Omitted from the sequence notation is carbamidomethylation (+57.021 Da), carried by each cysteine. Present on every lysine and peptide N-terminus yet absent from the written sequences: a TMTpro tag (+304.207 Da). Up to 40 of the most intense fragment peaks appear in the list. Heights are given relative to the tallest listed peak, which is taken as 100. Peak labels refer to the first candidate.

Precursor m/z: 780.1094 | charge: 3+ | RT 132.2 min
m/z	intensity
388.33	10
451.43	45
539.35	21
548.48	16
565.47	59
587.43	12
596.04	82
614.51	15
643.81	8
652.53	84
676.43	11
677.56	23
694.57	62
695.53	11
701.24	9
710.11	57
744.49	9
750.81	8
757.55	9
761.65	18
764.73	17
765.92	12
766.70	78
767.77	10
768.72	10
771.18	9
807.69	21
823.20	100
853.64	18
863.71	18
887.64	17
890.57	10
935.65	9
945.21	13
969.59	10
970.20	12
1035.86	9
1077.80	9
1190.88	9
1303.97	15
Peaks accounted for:
mz,ion
451.43,y1
565.47,y2
694.57,y3
807.69,y4
1035.86,y6
1077.80,b7
539.35,b7++
1190.88,b8
596.04,b8++
1303.97,b9
652.53,b9++
710.11,b10++
766.70,b11++
823.20,b12++
887.64,b13++
548.48,y2-NH3
676.43,y3-H2O
677.56,y3-NH3
750.81,y10-H2O++
701.24,b10-H2O++
757.55,b11-H2O++
935.65,b14-H2O++
ID: NLSSDQQLIDLLENK, 99%
Calculated monoisotopic mass: 2337.3037 Da; Intensity explained: 77%; Protein: Chromodomain-helicase-DNA-binding protein 6 (CHD6, Q8TD26); Location: 1837-1851; Observed mass: 2337.306 Da

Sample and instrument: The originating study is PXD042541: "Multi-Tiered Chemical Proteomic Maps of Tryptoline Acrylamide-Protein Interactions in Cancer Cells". The origin of the sample is Homo sapiens. Recorded for this sample: strain: Ramos; material: cells. The digest was prepared with trypsin. The data were collected using CID fragmentation. Expect fragment mass errors of up to 0.5 m/z.